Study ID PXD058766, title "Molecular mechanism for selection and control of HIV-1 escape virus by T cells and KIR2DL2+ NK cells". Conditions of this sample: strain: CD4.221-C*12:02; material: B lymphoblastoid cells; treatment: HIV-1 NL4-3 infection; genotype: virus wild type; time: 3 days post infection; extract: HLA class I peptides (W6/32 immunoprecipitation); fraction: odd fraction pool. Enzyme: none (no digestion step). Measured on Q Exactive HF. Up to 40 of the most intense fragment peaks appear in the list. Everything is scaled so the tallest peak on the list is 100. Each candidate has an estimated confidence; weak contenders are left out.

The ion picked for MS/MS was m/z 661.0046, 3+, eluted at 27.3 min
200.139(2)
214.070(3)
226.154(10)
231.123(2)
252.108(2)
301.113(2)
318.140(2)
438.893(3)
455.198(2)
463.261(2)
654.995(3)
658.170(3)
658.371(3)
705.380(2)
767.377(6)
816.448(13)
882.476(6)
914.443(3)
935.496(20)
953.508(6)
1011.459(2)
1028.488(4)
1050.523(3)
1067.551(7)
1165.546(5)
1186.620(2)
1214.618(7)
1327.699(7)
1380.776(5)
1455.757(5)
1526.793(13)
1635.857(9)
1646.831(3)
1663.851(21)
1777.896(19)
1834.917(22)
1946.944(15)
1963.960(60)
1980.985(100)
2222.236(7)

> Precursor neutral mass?
The m/z less the proton mass (1.00728), all multiplied by 3, is 1979.992 Da.

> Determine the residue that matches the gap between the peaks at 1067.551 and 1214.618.
Observed difference: 147.067. Matching residue: phenylalanine (F). Residue mass: 147.068.

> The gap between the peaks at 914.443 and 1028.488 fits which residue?
It works out to 114.045, which fits asparagine (N) (residue mass 114.043).

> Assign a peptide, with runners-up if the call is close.
GKQRMSKHNFLQAHNGQ
Match probability: 0.99

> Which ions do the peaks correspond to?
int(HN) = 252.108, y3-NH3 = 301.113, y3 = 318.140, y4 = 455.198, precursor-H2O³⁺ = 654.995, y7 = 767.377, b7 = 816.448, y8 = 914.443, b8-H2O = 935.496, b8 = 953.508, y9-NH3 = 1011.459, y9 = 1028.488, b9-NH3 = 1050.523, b9 = 1067.551, y10 = 1165.546, a10 = 1186.620, b10 = 1214.618, b11 = 1327.699, b12 = 1455.757, b13 = 1526.793, a14 = 1635.857, b14-NH3 = 1646.831, b14 = 1663.851, b15 = 1777.896, b16 = 1834.917, precursor = 1980.985

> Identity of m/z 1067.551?
The ion observed at m/z 1067.551 is b9. It represents the first 9 residues (GKQRMSKHN), charge 1+.

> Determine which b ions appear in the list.
b7, b8, b9, b10, b11, b12, b13, b14, b15 and b16.